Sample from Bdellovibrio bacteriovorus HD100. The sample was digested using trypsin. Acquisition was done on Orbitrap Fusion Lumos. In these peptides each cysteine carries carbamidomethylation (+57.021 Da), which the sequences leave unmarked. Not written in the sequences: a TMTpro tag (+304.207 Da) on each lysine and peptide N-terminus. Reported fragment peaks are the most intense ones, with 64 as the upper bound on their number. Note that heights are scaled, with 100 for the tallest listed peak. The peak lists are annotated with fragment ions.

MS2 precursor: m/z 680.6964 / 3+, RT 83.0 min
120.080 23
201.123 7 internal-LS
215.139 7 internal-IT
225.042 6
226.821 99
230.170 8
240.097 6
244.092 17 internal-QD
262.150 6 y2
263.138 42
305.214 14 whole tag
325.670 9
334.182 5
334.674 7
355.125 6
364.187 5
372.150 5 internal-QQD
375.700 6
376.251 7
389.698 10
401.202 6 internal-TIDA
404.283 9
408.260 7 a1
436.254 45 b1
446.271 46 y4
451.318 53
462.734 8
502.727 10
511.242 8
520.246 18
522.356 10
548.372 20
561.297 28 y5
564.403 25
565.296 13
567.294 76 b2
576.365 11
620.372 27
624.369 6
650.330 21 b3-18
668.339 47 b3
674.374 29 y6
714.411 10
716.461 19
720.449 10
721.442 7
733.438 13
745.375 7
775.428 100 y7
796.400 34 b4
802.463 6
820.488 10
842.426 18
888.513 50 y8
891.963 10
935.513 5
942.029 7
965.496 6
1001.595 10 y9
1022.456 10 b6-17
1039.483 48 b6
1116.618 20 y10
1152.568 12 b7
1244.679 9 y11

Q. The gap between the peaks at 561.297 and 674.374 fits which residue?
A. The gap comes to 113.077. The residue that fits is leucine or isoleucine (L/I), residue mass 113.084.

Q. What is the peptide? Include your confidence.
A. MMTQQDLITIDALSR
Confidence in the match: very strong

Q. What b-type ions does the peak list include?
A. b1, b2, b3, b4, b6 and b7.

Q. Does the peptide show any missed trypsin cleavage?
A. Zero missed sites.

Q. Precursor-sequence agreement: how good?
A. Error -2.1 ppm vs. calculated m/z 680.6978.